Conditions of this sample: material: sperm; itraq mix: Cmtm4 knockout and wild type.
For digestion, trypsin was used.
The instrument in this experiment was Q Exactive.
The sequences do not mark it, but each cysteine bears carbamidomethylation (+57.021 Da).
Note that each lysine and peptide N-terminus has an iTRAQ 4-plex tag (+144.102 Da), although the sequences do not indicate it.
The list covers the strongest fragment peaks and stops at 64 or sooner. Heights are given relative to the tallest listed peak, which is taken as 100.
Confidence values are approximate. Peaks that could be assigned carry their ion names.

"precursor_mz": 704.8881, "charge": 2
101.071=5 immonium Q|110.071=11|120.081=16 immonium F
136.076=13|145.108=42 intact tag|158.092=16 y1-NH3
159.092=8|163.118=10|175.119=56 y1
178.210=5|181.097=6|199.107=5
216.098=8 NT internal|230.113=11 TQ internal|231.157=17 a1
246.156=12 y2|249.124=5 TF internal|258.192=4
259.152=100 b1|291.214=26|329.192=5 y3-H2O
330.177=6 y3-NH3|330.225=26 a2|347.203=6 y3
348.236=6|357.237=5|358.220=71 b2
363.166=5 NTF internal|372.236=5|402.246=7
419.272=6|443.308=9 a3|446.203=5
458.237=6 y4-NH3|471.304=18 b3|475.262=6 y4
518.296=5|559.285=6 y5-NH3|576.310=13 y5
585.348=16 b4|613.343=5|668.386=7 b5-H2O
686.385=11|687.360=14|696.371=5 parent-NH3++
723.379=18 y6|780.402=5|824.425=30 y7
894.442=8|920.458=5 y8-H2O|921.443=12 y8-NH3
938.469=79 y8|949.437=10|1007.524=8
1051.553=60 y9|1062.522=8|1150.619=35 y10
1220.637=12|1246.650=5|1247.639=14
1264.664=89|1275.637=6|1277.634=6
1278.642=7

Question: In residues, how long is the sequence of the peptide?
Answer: It contains 11 residues.

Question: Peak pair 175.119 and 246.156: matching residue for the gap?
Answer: A residue mass of 71.037, that of alanine (A), matches the observed gap of 71.037.

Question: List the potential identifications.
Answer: {"NVINTFTQTAR": "confident"}

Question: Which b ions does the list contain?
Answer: b1, b2, b3 and b4.

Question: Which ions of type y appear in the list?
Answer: y1, y2, y3, y4, y5, y6, y7, y8, y9 and y10.